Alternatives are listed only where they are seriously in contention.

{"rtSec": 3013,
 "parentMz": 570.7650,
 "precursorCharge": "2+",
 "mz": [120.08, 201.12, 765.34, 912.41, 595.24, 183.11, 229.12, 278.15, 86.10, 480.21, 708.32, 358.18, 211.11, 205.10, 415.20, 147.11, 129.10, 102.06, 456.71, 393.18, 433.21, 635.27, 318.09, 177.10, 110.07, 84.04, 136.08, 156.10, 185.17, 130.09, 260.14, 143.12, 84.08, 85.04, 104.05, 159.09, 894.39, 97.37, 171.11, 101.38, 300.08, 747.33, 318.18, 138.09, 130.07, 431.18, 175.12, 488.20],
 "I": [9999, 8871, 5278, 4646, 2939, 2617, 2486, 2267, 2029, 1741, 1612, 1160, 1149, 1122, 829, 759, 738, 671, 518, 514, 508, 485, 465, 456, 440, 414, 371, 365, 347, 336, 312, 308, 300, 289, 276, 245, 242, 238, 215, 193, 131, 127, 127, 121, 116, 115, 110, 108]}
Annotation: y1 at 147.11, y2 at 278.15, y3 at 393.18, y4 at 480.21, y5 at 595.24, y6 at 708.32, y7 at 765.34, y8 at 912.41, y8^2 at 456.71, b2 at 229.12, b4 at 433.21, y1-H2O at 129.10, y1-NH3 at 130.09, y2-H2O at 260.14, y7-H2O at 747.33, y8-H2O at 894.39, b2-H2O at 211.11, b3-H2O at 358.18, b4-H2O at 415.20, a1 at 102.06, a2 at 201.12, GL-CO internal at 143.12, GL internal at 171.11, FG-CO internal at 177.10, FG internal at 205.10, DSD-H2O internal at 300.08, DSD internal at 318.09, FGL internal at 318.18, LDSD internal at 431.18, imm. E-H2O at 84.04, imm. K-NH3 at 84.08, imm. L/I at 86.10, imm. M at 104.05, imm. F at 120.08
Likeliest peptide: EVFGLDSDMK (confidence 99%)
PTMs: none; Chemical formula: C49H77N11O18S; Monoisotopic mass: 1139.5169 Da; Precursor mass error: -1.3 ppm; Share of listed intensity explained: 90%; Bond coverage: 8 of 9; Species: Paracoccus denitrificans

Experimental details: The sample is from Paracoccus denitrificans SD1. The sample: material: cells. The digest was prepared with trypsin. Spectra were recorded on Orbitrap Exploris 480 using HCD fragmentation.